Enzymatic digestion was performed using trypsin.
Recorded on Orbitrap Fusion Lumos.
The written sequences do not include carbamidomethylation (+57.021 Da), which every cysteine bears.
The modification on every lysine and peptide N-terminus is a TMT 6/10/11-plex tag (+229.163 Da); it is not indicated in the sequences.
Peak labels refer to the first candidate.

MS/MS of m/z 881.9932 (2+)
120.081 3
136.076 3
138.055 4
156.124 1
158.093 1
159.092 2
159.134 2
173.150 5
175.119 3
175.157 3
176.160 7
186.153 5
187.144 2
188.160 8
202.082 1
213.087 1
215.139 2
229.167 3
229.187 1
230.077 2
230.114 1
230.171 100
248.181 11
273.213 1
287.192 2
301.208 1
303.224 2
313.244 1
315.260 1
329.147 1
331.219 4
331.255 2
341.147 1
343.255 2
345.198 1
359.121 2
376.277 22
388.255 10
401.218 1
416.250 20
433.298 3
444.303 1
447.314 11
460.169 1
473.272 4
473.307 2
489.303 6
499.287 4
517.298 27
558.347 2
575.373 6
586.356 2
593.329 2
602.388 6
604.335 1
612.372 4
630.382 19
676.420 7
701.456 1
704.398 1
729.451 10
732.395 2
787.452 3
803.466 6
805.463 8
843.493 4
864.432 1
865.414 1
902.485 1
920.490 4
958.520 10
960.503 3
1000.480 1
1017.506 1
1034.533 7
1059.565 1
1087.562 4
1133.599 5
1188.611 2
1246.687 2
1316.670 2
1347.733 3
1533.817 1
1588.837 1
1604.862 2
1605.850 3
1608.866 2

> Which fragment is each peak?
  376.277 y1
  447.314 y2
  575.373 y3
  676.420 y4
  805.463 y5
  920.490 y6
  1034.533 y7
  1133.599 y8
  1246.687 y9
  1347.733 y10
  416.250 b1
  517.298 b2
  630.382 b3
  729.451 b4
  843.493 b5
  958.520 b6
  1087.562 b7
  1188.611 b8
  1316.670 b9
  558.347 y3-NH3
  787.452 y5-H2O
  902.485 y6-H2O
  1017.506 y7-NH3
  499.287 b2-H2O
  612.372 b3-H2O
  388.255 a1
  489.303 a2
  602.388 a3
  701.456 a4
  1059.565 a7
  187.144 internal-TL-CO
  202.082 internal-ND-CO
  215.139 internal-TL
  230.077 internal-ND
  230.114 internal-TQ
  329.147 internal-VND
  359.121 internal-NDE
  460.169 internal-NDET
  159.092 imm. W
  230.171 intact tag

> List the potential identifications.
WTLVNDETQAK, 0.99

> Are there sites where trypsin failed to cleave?
None were missed.

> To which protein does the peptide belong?
Serine/threonine-protein kinase mTOR (Mtor, Q9JLN9), residues 1501 to 1511.

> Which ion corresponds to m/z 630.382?
m/z 630.382 is b3: the first 3 residues (WTL), charge 1+.

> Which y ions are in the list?
y1, y2, y3, y4, y5, y6, y7, y8, y9 and y10.